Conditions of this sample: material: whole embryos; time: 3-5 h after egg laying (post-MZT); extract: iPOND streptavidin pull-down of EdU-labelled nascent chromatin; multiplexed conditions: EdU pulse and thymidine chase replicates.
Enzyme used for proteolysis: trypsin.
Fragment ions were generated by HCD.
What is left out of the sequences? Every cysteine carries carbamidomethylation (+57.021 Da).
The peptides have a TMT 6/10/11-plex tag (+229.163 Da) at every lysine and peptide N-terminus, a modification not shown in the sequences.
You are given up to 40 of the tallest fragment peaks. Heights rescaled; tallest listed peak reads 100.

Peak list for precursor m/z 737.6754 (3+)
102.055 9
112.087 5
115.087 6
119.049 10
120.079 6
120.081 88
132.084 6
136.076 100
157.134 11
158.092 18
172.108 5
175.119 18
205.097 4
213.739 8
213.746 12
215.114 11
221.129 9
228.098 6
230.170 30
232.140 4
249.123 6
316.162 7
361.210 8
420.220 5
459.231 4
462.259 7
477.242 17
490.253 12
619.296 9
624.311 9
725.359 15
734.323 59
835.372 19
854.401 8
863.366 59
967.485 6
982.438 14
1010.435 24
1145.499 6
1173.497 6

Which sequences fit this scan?
MEEDEFYAIETFGSTGR - high, 99%

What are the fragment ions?
102.06 [E immonium], 112.09 [R-NH3 immonium], 120.08 [F immonium], 136.08 [Y immonium], 158.09 [y1-NH3], 175.12 [y1], 205.10 [int FG], 215.11 [y2-NH3], 221.13 [int TF-CO], 230.17 [cleaved tag], 232.14 [y2], 249.12 [int TF], 316.16 [y3-NH3], 361.21 [b1], 420.22 [y4], 459.23 [y5-H2O], 462.26 [a2], 477.24 [y5], 490.25 [b2], 619.30 [b3], 624.31 [y6], 725.36 [y7], 734.32 [b4], 835.37 [a5], 854.40 [y8], 863.37 [b5], 967.49 [y9], 982.44 [a6], 1010.44 [b6], 1145.50 [a7], 1173.50 [b7]